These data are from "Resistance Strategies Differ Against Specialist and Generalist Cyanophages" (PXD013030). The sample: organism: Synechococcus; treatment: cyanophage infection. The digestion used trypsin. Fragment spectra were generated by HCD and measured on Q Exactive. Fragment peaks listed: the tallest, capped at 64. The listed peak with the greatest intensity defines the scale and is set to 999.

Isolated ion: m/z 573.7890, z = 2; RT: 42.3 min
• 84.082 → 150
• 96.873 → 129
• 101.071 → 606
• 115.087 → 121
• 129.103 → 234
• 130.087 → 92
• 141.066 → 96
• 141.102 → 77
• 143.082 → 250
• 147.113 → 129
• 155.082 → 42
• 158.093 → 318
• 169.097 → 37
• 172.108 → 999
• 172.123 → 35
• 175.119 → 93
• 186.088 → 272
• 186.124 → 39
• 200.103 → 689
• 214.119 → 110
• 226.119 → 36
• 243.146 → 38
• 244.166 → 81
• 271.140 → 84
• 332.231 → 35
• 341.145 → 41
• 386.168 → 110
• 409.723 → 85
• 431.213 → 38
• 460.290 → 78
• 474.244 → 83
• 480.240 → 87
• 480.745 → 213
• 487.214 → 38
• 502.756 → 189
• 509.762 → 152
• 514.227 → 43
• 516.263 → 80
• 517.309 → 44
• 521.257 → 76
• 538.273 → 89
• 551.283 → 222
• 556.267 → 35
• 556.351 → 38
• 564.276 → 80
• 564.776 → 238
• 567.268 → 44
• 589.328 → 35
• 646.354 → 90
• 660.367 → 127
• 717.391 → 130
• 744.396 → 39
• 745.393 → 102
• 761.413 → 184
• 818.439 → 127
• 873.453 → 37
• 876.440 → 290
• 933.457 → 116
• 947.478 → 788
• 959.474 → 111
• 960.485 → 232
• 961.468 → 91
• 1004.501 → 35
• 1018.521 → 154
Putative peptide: [Carbamidomethyl]-AAADTAEANKK
Estimated confidence: 70%
Could also be: something unlisted, probability 30%
Peak identities: 147.113 y_1, 460.290 y_4, 589.328 y_5, 660.367 y_6, 761.413 y_7, 876.440 y_8, 947.478 y_9, 474.244 y_9²⁺, 1018.521 y_10, 509.762 y_10²⁺, 200.103 b_2, 271.140 b_3, 386.168 b_4, 487.214 b_5, 129.103 y_1-H2O, 130.087 y_1-NH3, 744.396 y_7-NH3, 101.071 a_1, 172.108 a_2, 243.146 a_3, 115.087 internal-AA-CO, 143.082 internal-AA, 158.093 internal-AN-CO, 186.088 internal-AN, 84.082 K-NH3 immonium